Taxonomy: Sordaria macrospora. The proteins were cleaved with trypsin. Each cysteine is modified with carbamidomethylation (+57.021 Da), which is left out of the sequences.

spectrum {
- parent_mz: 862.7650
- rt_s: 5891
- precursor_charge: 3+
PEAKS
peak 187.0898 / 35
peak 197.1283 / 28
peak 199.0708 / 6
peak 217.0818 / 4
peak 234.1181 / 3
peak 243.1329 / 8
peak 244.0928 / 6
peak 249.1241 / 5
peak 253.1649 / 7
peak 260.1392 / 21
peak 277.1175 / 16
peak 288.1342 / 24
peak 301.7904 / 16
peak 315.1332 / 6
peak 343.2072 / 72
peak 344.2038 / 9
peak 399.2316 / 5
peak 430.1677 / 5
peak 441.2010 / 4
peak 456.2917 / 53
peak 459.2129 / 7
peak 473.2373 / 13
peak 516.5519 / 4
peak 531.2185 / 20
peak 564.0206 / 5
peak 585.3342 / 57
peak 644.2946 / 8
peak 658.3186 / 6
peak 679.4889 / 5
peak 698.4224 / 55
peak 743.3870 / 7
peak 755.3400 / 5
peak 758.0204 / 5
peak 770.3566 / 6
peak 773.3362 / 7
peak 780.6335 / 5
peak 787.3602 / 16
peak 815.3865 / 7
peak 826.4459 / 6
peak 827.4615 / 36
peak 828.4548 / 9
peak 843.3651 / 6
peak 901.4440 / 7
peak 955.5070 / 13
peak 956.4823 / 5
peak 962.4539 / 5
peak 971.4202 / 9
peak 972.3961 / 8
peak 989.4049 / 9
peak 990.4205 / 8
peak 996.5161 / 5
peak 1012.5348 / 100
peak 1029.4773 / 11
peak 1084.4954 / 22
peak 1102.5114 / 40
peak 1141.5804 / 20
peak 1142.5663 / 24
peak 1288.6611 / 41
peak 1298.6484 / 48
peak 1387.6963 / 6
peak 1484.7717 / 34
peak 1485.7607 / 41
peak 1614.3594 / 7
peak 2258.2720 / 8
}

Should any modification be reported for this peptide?
No, nothing to report.

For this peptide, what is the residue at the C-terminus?
Alanine [A].

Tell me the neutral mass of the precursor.
Computed: 2585.273 Da. Method: (m/z − 1.00728) × 3.

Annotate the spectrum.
[(343.21, "y3 +RPA"), (456.29, "y4 +I"), (585.33, "y5 +E"), (698.42, "y6 +L"), (827.46, "y7 +E"), (955.51, "y8 +Q"), (1012.53, "y9 +G"), (1141.58, "y10 +E"), (1288.66, "y11 +F"), (1387.70, "y12 +V"), (1484.77, "y13 +P"), (288.13, "b2 +TW"), (531.22, "b4 +QD"), (644.29, "b5 +I"), (773.34, "b6 +E"), (989.40, "b8 +SE"), (1102.51, "b9 +L"), (1298.65, "b11 +PV"), (755.34, "b6-H2O"), (843.37, "b7-NH3"), (971.42, "b8-H2O"), (972.40, "b8-NH3"), (1084.50, "b9-H2O"), (260.14, "a2"), (197.13, "int PV"), (199.07, "int ES-H2O"), (217.08, "int ES"), (243.13, "int IE"), (244.09, "int QD"), (249.12, "int FE-CO"), (277.12, "int FE"), (399.23, "int EIR"), (430.17, "int WQD"), (473.24, "int PVFE"), (658.32, "int PVFEGQ")]

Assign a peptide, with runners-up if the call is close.
  TWQDIESELPVFEGQELEIRPA (99%)

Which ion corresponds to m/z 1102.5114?
Identity of m/z 1102.5114: b9 - the first 9 residues (TWQDIESEL), charge 1+.